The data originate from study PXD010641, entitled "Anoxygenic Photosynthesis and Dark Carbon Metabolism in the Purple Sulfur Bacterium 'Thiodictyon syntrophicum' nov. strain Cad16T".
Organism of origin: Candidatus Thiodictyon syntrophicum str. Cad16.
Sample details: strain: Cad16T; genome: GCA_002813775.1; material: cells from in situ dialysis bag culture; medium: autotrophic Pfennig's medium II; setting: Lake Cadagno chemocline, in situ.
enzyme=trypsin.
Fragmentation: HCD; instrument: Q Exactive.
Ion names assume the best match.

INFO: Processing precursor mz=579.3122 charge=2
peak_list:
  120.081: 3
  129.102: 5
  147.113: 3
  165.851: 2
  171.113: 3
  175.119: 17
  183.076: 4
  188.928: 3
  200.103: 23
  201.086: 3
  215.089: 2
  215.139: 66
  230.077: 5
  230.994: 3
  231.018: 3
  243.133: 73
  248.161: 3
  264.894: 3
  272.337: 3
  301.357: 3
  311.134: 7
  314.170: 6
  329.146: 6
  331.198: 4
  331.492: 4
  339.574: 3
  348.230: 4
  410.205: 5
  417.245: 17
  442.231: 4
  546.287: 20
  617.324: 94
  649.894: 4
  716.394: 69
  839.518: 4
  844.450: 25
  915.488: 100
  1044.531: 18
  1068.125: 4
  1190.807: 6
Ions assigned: {"int VA": 171.113, "y1": 175.119, "int EA-H2O": 183.076, "int AQ": 200.103, "int EA": 201.086, "a2": 215.139, "b2": 243.133, "int EAQ-H2O": 311.134, "b3": 314.170, "int EAQ": 329.146, "y3": 417.245, "b4": 442.231, "y4": 546.287, "y5": 617.324, "y6": 716.394, "y7": 844.450, "y8": 915.488, "y9": 1044.531}
Putative IDs:
#1 LEAQVAELER | 0.99
Molecular formula: C49H84N14O18 | Calculated monoisotopic mass: 1156.6088 Da | Precursor mass error: +0.9 ppm | Backbone bonds with an ion: 8 of 9 | Residues the ladder does not order: L8-E9